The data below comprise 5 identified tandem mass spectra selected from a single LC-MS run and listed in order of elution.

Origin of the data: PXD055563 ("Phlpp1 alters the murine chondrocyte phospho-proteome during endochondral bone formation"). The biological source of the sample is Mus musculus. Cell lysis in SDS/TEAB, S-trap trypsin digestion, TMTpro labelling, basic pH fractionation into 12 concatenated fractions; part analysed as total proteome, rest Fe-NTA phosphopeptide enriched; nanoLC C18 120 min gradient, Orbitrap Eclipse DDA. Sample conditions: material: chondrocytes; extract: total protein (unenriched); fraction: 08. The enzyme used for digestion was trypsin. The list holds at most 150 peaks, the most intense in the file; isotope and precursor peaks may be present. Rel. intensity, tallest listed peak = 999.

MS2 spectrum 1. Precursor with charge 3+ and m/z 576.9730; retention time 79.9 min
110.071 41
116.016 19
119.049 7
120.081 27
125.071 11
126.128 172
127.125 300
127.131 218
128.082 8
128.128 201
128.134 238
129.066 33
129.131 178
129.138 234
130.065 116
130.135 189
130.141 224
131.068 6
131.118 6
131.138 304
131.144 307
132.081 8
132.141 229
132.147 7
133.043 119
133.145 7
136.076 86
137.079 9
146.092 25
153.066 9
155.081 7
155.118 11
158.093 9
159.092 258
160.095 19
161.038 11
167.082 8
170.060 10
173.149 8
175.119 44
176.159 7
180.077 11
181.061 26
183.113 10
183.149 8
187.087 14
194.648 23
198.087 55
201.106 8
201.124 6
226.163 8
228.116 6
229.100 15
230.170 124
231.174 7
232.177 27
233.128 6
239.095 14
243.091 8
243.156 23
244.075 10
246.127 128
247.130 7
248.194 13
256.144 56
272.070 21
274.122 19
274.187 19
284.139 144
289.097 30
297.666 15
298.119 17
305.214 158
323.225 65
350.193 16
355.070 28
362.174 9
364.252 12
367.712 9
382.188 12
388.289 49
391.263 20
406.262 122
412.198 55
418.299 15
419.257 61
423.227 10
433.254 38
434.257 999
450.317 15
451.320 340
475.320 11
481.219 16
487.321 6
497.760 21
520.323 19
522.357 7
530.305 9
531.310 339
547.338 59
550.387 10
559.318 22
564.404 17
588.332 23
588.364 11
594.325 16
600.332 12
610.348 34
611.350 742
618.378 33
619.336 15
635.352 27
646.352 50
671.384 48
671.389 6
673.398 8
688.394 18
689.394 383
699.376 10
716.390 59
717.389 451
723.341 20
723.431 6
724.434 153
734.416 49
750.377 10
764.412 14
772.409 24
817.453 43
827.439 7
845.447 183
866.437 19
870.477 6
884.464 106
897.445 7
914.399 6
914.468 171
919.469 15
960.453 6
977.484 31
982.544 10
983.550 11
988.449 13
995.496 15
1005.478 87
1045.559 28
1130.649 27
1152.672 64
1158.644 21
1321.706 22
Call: (+304.21)-EPWQC(+57.02)IC(+57.02)K(+304.21) 99%
Theoretical neutral mass: 1727.8984 Da | Organism: Mus musculus | Stretches of unproven order: none
Ions assigned: 451.32 is y1 | 226.16 is y1++ | 611.35 is y2 | 724.43 is y3 | 884.46 is y4 | 434.26 is b1 | 531.31 is b2 | 717.39 is b3 | 845.45 is b4 | 1005.48 is b5 | 594.33 is y2-NH3 | 297.67 is y2-NH3++ | 995.50 is y5-NH3 | 699.38 is b3-H2O | 827.44 is b4-H2O | 988.45 is b5-NH3 | 406.26 is a1 | 689.39 is a3 | 817.45 is a4 | 977.48 is a5 | 246.13 is int(C(+57.02)I-CO) | 256.14 is int(PW-CO) | 274.12 is int(C(+57.02)I) | 284.14 is int(PW) | 289.10 is int(QC(+57.02)) | 412.20 is int(PWQ) | 133.04 is imm C(cam) | 159.09 is imm W | 305.21 is whole tag | 126.13 is reporter ion | 127.13 is reporter ion | 127.13 is reporter ion | 128.13 is reporter ion | 128.13 is reporter ion | 129.13 is reporter ion | 129.14 is reporter ion | 130.14 is reporter ion | 130.14 is reporter ion | 131.14 is reporter ion | 131.14 is reporter ion | 132.14 is reporter ion | 132.15 is reporter ion | 133.15 is reporter ion | 160.10 is imm W isotope | 247.13 is int(C(+57.02)I-CO) isotope

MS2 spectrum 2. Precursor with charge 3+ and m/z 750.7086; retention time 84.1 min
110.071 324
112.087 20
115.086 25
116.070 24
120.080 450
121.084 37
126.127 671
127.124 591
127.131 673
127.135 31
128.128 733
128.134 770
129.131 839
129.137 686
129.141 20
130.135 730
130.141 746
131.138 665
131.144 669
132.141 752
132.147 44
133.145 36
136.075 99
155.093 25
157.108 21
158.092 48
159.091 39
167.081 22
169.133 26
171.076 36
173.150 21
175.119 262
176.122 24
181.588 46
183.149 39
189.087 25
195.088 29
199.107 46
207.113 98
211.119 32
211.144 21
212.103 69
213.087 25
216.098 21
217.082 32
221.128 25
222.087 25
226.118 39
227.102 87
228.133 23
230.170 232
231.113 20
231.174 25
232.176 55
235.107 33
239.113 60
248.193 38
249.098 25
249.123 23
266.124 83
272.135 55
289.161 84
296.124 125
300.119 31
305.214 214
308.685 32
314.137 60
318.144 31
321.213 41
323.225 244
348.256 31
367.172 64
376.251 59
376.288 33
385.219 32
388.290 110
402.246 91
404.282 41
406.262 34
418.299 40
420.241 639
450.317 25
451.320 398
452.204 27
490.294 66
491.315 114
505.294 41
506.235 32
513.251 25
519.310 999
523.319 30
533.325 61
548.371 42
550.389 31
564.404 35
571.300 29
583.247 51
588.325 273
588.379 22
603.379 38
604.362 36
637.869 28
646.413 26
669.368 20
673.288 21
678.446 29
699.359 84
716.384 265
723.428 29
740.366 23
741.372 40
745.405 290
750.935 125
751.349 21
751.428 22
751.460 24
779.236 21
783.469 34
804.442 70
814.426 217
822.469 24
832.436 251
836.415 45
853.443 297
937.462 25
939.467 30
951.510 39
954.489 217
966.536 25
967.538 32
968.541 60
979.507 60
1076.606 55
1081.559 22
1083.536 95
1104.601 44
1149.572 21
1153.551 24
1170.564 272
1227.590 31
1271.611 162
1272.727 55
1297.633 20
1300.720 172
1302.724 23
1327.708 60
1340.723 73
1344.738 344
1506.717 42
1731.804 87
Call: (+304.21)-DVPESFTSETHQWLNR 99%
Theoretical neutral mass: 2249.1038 Da | Organism: Mus musculus | Stretches of unproven order: P3-E4
Ions assigned: 175.12 is y1 | 289.16 is y2 | 402.25 is y3 | 588.33 is y4 | 716.38 is y5 | 853.44 is y6 | 954.49 is y7 | 1083.54 is y8 | 1170.56 is y9 | 1271.61 is y10 | 1731.80 is y14 | 420.24 is b1 | 519.31 is b2 | 745.41 is b4 | 832.44 is b5 | 979.51 is b6 | 157.11 is y1-H2O | 158.09 is y1-NH3 | 272.14 is y2-NH3 | 385.22 is y3-NH3 | 571.30 is y4-NH3 | 699.36 is y5-NH3 | 836.42 is y6-NH3 | 937.46 is y7-NH3 | 814.43 is b5-H2O | 1149.57 is b8-H2O | 491.32 is a2 | 804.44 is a5 | 951.51 is a6 | 171.08 is int(TS-H2O) | 189.09 is int(TS) | 199.11 is int(PE-CO) | 207.11 is int(SF-CO) | 211.12 is int(TH-CO) | 217.08 is int(ES) | 221.13 is int(FT-CO) | 227.10 is int(PE) | 228.13 is int(LN) | 231.11 is int(FT-H2O) | 235.11 is int(SF) | 239.11 is int(TH) | 249.12 is int(FT) | 266.12 is int(HQ) | 367.17 is int(THQ) | 452.20 is int(HQW) | 110.07 is imm H | 112.09 is imm R-NH3 | 120.08 is imm F | 159.09 is imm W | 305.21 is whole tag | 126.13 is reporter ion | 127.12 is reporter ion | 127.13 is reporter ion | 127.14 is reporter ion | 128.13 is reporter ion | 128.13 is reporter ion | 129.13 is reporter ion | 129.14 is reporter ion | 129.14 is reporter ion | 130.14 is reporter ion | 130.14 is reporter ion | 131.14 is reporter ion | 131.14 is reporter ion | 132.14 is reporter ion | 132.15 is reporter ion | 133.15 is reporter ion | 121.08 is imm F isotope | 176.12 is y1 isotope

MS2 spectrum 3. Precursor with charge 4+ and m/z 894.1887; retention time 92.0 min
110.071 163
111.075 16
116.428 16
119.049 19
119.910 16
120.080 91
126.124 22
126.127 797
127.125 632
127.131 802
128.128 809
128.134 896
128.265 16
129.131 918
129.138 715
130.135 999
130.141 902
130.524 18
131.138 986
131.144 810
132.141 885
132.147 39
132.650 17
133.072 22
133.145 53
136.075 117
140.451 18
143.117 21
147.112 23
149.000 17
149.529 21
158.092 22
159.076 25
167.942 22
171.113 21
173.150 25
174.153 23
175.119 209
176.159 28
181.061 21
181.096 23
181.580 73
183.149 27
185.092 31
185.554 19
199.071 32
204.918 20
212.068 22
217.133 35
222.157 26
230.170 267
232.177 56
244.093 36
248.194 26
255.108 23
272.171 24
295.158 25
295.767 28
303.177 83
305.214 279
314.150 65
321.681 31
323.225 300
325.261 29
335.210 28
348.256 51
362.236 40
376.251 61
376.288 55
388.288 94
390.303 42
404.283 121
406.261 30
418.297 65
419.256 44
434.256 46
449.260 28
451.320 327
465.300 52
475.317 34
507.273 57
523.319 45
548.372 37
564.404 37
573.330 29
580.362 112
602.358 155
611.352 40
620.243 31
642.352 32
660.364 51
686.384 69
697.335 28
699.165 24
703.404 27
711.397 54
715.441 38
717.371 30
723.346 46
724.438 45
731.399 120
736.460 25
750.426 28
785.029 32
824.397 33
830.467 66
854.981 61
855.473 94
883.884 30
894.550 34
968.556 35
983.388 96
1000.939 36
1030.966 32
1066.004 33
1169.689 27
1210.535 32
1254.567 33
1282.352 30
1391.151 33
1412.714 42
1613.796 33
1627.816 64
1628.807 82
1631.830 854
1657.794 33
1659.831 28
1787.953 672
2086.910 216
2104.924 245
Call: (+304.21)-SDSETQTENSDREFSSPFSAVISTSEK(+304.21) 90%
Theoretical neutral mass: 3572.7251 Da | Organism: Mus musculus | Stretches of unproven order: S1-D2, S3-E4, Q6-S16, P17-V21, S23-S25
Ions assigned: 451.32 is y1 | 580.36 is y2 | 855.47 is y5 | 968.56 is y6 | 507.27 is b2 | 723.35 is b4 | 824.40 is b5 | 2104.92 is b16 | 750.43 is y4-H2O | 883.88 is b13-NH3++ | 1000.94 is b15-NH3++ | 2086.91 is b16-H2O | 120.08 is imm F | 305.21 is whole tag | 126.12 is reporter ion | 126.13 is reporter ion | 127.13 is reporter ion | 127.13 is reporter ion | 128.13 is reporter ion | 128.13 is reporter ion | 129.13 is reporter ion | 129.14 is reporter ion | 130.14 is reporter ion | 130.14 is reporter ion | 131.14 is reporter ion | 131.14 is reporter ion | 132.14 is reporter ion | 132.15 is reporter ion | 133.15 is reporter ion

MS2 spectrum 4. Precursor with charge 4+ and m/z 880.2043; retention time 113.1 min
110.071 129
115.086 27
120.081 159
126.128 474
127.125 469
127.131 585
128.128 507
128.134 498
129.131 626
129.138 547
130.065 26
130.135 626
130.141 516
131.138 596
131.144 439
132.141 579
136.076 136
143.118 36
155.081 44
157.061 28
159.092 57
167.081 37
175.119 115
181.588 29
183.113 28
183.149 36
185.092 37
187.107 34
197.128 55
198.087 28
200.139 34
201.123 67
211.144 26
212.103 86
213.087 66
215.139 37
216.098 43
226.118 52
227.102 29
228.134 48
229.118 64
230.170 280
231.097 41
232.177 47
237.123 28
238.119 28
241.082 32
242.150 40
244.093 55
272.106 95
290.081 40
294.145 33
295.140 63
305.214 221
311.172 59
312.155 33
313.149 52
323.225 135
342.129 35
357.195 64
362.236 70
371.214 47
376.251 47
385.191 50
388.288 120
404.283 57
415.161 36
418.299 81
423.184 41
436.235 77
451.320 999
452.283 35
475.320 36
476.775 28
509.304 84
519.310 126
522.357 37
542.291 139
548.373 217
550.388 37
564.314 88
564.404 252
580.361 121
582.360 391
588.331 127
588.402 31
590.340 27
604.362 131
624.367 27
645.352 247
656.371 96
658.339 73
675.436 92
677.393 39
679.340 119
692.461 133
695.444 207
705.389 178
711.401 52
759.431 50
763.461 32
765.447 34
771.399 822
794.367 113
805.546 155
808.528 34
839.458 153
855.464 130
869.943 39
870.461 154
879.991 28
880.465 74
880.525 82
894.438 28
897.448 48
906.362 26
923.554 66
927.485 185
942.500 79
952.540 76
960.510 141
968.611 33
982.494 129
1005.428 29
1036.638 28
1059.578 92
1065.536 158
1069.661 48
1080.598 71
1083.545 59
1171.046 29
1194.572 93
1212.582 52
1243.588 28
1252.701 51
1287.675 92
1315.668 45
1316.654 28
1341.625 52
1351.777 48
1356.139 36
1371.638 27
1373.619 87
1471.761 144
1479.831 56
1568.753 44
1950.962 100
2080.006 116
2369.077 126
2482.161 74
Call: (+304.21)-GPEGPQGPPGHVGPP(+15.99)GPDEC(+57.02)EILDIIMK(+304.21) 90% or (+304.21)-GPEGPQGPPGHVGP(+15.99)PGPDEC(+57.02)EILDIIMK(+304.21) 5%
Localization is not certain.
Theoretical neutral mass: 3516.7878 Da | Organism: Mus musculus | Stretches of unproven order: P2-E3, P5-Q6, P8-H11, V12-G13, P14-G16, P17-D18, C20-E21
Ions assigned, taking the likeliest candidate: 451.32 is y1 | 582.36 is y2 | 695.44 is y3 | 808.53 is y4 | 923.55 is y5 | 1036.64 is y6 | 362.24 is b1 | 588.33 is b3 | 645.35 is b4 | 870.46 is b6 | 927.49 is b7 | 1315.67 is b11 | 658.34 is b11++ | 1471.76 is b13 | 869.94 is b16++ | 1950.96 is b18 | 2080.01 is b19 | 2369.08 is b21 | 2482.16 is b22 | 1287.68 is a11 | 342.13 is int(PDE) | 110.07 is imm H | 305.21 is whole tag | 126.13 is reporter ion | 127.13 is reporter ion | 127.13 is reporter ion | 128.13 is reporter ion | 128.13 is reporter ion | 129.13 is reporter ion | 129.14 is reporter ion | 130.14 is reporter ion | 130.14 is reporter ion | 131.14 is reporter ion | 131.14 is reporter ion | 132.14 is reporter ion
Likely co-fragmented peptide: (+304.21)-GFFDPNTEENLTYLQLK(+304.21) (3+), giving 509.30 is b2 | 564.40 is y2 | 656.37 is b3 | 692.46 is y3 | 771.40 is b4 | 805.55 is y4 | 968.61 is y5 | 982.49 is b6 | 1069.66 is y6 | 1083.55 is b7 | 1212.58 is b8 | 1341.63 is b9 | 1568.75 is b11

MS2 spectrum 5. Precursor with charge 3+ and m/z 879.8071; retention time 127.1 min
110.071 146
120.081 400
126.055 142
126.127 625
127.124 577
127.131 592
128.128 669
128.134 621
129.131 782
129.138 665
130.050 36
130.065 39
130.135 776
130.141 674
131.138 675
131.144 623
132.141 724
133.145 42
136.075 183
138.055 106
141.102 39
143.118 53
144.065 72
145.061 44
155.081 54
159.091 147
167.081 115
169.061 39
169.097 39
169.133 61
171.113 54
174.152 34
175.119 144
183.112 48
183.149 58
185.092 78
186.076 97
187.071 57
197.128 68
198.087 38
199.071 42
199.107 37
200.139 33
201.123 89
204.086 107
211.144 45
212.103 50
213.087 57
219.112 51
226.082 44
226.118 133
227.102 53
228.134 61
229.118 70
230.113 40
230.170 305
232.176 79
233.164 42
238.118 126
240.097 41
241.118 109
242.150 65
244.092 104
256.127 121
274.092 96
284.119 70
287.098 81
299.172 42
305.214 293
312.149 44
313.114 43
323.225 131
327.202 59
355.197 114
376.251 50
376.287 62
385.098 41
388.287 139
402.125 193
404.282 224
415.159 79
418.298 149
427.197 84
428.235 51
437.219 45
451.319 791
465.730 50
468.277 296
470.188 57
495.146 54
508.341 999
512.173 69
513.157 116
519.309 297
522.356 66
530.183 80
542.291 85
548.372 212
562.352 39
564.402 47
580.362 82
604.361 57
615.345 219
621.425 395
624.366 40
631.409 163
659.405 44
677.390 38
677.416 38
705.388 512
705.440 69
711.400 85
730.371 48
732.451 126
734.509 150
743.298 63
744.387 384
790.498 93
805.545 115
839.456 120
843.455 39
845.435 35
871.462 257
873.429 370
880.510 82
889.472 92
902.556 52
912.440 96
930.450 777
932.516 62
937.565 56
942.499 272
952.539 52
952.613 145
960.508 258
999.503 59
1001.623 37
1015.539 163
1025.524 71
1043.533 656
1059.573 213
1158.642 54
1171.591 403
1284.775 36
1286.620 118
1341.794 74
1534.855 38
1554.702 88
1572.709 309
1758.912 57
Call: (+304.21)-YFEEGLQDGNDIFALLGK(+304.21) 99%
Theoretical neutral mass: 2636.3983 Da | Organism: Mus musculus | Stretches of unproven order: G9-D11
Ions assigned: 451.32 is y1 | 508.34 is y2 | 621.43 is y3 | 734.51 is y4 | 805.55 is y5 | 952.61 is y6 | 468.28 is b1 | 615.35 is b2 | 744.39 is b3 | 873.43 is b4 | 930.45 is b5 | 1043.53 is b6 | 1171.59 is b7 | 1286.62 is b8 | 1572.71 is b11 | 912.44 is b5-H2O | 1025.52 is b6-H2O | 1554.70 is b11-H2O | 845.44 is a4 | 1015.54 is a6 | 143.12 is int(GL-CO) | 169.06 is int(EG-H2O) | 171.11 is int(GL) | 187.07 is int(EG) | 201.12 is int(DI-CO) | 219.11 is int(FA) | 229.12 is int(DI) | 242.15 is int(LQ) | 244.09 is int(QD) | 287.10 is int(DGN) | 299.17 is int(GLQ) | 402.13 is int(DGND) | 415.16 is int(QDGN) | 120.08 is imm F | 136.08 is imm Y | 305.21 is whole tag | 126.13 is reporter ion | 127.12 is reporter ion | 127.13 is reporter ion | 128.13 is reporter ion | 128.13 is reporter ion | 129.13 is reporter ion | 129.14 is reporter ion | 130.14 is reporter ion | 130.14 is reporter ion | 131.14 is reporter ion | 131.14 is reporter ion | 132.14 is reporter ion | 133.15 is reporter ion